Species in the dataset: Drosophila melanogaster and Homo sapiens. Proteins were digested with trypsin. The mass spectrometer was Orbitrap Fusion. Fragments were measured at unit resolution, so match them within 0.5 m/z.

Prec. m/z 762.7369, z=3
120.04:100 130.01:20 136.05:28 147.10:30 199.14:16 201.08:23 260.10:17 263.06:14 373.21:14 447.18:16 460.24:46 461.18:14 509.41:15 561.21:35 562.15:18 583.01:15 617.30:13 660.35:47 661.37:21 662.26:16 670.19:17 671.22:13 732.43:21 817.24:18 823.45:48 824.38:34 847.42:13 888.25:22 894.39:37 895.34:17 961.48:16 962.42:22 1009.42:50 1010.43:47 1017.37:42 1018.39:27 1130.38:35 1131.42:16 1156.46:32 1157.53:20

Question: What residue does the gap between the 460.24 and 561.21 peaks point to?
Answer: Taking the difference yields 100.97, in agreement with threonine (T), residue mass 101.05.

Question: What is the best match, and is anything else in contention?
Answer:
- SKDEPLFAELFDAYVTSLIK (confident)

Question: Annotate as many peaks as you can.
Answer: 147.10 y1 | 260.10 y2 | 373.21 y3 | 460.24 y4 | 561.21 y5 | 660.35 y6 | 823.45 y7 | 894.39 y8 | 1009.42 y9 | 1156.46 y10 | 670.19 b6 | 817.24 b7 | 888.25 b8 | 1017.37 b9 | 509.41 b9++ | 1130.38 b10 | 732.43 b13++ | 130.01 y1-NH3 | 120.04 imm(F) | 136.05 imm(Y) | 461.18 y4 13C | 661.37 y6 13C | 895.34 y8 13C | 1018.39 b9 13C | 1131.42 b10 13C | 1157.53 y10 13C

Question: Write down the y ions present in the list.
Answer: y1, y2, y3, y4, y5, y6, y7, y8, y9 and y10.

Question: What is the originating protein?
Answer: Telomere-associated protein RIF1 (Rif1, Q9XZ34, Drosophila melanogaster), residues 566 to 585.

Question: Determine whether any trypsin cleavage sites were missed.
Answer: 1 found, after K2.

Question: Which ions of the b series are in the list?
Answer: b6, b7, b8, b9, b10 and b13.